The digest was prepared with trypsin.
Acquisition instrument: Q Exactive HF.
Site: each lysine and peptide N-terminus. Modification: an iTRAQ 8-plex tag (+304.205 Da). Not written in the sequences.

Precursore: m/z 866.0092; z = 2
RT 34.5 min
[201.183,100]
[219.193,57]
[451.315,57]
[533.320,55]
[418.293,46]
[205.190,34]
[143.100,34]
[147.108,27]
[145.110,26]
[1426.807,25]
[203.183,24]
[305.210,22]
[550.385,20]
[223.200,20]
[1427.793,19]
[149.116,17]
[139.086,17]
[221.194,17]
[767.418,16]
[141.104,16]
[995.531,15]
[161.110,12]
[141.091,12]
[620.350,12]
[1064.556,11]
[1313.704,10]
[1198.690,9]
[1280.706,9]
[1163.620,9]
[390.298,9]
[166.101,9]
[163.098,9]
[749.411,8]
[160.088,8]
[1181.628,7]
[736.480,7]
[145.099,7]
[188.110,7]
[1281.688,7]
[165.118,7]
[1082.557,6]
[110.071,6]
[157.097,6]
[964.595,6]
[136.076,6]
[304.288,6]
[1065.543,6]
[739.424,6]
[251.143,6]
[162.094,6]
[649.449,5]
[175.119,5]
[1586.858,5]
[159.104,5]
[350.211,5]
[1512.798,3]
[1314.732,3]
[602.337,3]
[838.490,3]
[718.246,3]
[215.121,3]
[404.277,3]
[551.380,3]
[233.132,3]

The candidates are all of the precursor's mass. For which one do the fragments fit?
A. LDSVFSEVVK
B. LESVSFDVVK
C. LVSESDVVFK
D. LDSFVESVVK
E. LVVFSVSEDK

D - LDSFVESVVK.

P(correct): 0.99
Explained peaks:
- 305.210: whole tag
- 390.298: a1
- 418.293: b1
- 451.315: y1
- 533.320: b2
- 550.385: y2
- 602.337: b3-H2O
- 620.350: b3
- 649.449: y3
- 736.480: y4
- 739.424: a4
- 749.411: b4-H2O
- 767.418: b4
- 964.595: y6
- 995.531: b6
- 1064.556: b7-H2O
- 1082.557: b7
- 1163.620: b8-H2O
- 1181.628: b8
- 1198.690: y8
- 1280.706: b9
- 1313.704: y9